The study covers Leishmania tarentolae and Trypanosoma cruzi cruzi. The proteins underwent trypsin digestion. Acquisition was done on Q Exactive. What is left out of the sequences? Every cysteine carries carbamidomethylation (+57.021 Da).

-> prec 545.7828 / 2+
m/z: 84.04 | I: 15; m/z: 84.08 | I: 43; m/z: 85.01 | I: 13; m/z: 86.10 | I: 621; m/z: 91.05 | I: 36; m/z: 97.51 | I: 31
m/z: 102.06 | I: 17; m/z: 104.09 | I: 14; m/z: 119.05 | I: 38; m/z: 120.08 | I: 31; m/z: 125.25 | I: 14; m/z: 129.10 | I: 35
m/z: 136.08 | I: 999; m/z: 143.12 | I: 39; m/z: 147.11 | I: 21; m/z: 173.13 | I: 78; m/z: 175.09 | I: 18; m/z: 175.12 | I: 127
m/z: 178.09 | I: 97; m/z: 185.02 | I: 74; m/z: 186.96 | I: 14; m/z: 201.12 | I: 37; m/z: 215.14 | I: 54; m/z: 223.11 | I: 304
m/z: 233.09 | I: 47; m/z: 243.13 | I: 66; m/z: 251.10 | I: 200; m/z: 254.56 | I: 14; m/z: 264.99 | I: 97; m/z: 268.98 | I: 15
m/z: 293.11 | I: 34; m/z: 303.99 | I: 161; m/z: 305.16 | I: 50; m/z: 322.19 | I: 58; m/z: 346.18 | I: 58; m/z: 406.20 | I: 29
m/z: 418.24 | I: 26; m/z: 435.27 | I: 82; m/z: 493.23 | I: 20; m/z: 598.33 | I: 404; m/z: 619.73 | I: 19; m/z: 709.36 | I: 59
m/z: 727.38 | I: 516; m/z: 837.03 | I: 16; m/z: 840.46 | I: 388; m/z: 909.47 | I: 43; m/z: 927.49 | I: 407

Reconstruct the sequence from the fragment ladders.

The precursor ion (m/z 545.7828, charge 2+) has a neutral mass of 1089.551 Da.

Beginning at water plus a proton (19.018), read the y ions from the C-terminus:
y1 175.12: +156.10 = R
y2 322.19: +147.07 = F
y3 435.27: +113.08 = L/I
y4 598.33: +163.06 = Y
y5 727.38: +129.05 = E
y6 840.46: +113.08 = L/I
y7 927.49: +87.03 = S
Delta mass, final y ion to intact peptide (MH+): 163.07 = Y

b ladder, read from the N-terminal end, beginning with a proton (1.007):
b2 251.10: +250.09 = a gap, perhaps S + Y
b4 493.23: +242.13 = a gap, perhaps E + L/I, or K + N

The peptide YSIEYLFR is the match, with a theoretical mass of 1089.549 Da. Note that the steps do not separate L from I.

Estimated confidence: 99%
Fragment matches:
84.04 immonium E-H2O
86.10 immonium L/I
102.06 immonium E
120.08 immonium F
136.08 immonium Y
173.13 internal SI-CO
175.12 y1+
201.12 internal SI
215.14 internal IE-CO
223.11 a2+
233.09 b2-H2O+
243.13 internal IE
251.10 b2+
293.11 internal EY
305.16 y2-NH3+
322.19 y2+
346.18 b3-H2O+
406.20 internal IEY
418.24 y3-NH3+
435.27 y3+
493.23 b4+
598.33 y4+
709.36 y5-H2O+
727.38 y5+
840.46 y6+
909.47 y7-H2O+
927.49 y7+